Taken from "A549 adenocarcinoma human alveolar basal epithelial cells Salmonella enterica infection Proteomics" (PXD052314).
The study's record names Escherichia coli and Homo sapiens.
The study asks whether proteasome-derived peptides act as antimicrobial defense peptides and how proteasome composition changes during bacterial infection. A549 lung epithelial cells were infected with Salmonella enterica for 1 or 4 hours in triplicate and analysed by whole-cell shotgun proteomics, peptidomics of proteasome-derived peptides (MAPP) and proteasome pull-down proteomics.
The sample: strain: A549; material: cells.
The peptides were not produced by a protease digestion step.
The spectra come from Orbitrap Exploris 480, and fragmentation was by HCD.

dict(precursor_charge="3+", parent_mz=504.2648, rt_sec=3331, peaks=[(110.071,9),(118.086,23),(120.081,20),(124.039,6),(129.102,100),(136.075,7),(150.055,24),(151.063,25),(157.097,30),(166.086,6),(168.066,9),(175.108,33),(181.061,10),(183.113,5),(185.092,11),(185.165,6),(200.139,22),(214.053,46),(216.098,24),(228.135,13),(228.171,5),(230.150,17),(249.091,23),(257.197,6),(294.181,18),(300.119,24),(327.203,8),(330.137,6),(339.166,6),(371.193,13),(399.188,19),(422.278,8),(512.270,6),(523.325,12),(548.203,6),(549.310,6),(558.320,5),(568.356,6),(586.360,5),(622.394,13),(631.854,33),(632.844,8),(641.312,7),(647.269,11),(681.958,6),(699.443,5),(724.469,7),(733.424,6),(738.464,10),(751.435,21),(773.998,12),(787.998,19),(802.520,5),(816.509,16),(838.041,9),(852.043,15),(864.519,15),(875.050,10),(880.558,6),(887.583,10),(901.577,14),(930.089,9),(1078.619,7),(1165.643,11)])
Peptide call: TM(+15.99)PSDVLEVTKKF (prob. 0.99)
Modified residues: oxidation on M2
Chemical formula: C67H111N15O22S
Protein match: Eukaryotic initiation factor 4A-I (EIF4A1, P60842)
Organism: Homo sapiens
Precursor neutral mass: 1509.773 Da
Residues whose order the peaks leave open: T1-M2
Ion assignments:
166.09 → y1
294.18 → y2
422.28 → y3
523.33 → y4
622.39 → y5
751.44 → y6
864.52 → y7
1078.62 → y9
1165.64 → y10
631.85 → y11 2+
249.09 → b2
548.20 → b5
647.27 → b6
733.42 → y6-H2O
185.09 → b2-CH4SO
300.12 → internal PSD
399.19 → internal PSDV
512.27 → internal PSDVL
641.31 → internal PSDVLE
120.08 → imm(F)